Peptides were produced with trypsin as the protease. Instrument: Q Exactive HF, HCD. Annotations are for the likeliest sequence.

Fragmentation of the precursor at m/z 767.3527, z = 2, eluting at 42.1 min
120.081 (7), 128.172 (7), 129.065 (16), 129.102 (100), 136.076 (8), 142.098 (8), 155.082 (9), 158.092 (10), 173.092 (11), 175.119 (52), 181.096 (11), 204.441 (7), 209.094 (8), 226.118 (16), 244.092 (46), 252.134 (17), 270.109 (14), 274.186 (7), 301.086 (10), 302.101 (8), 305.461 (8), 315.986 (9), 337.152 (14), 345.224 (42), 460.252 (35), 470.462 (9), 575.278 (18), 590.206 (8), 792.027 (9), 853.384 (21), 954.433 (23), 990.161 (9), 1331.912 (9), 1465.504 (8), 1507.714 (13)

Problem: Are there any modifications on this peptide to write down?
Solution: Yes, the peptide bears cyclisation to pyroglutamate on the N-terminus.

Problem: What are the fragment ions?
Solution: imm F 120.081, internal AG 129.065, y1-17 158.092, y1 175.119, a2 181.096, b2 209.094, internal PAG 226.118, internal AGD 244.092, a3 252.134, y2 274.186, internal DDA 302.101, b4 337.152, y3 345.224, y4 460.252, y5 575.278, y7 853.384, y8 954.433

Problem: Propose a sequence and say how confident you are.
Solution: [-17.0265]-QPAGDKTFMDDAVR
Chance of being right: 99%

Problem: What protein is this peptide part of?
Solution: Nitroreductase family protein (OB959_06065, A0AAW7HX98, Aeromonas bestiarum), residues 182 to 195.

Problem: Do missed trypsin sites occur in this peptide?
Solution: It contains 1, located after K6.

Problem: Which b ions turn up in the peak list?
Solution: b2 and b4.

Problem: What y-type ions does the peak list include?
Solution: y1, y2, y3, y4, y5, y7 and y8.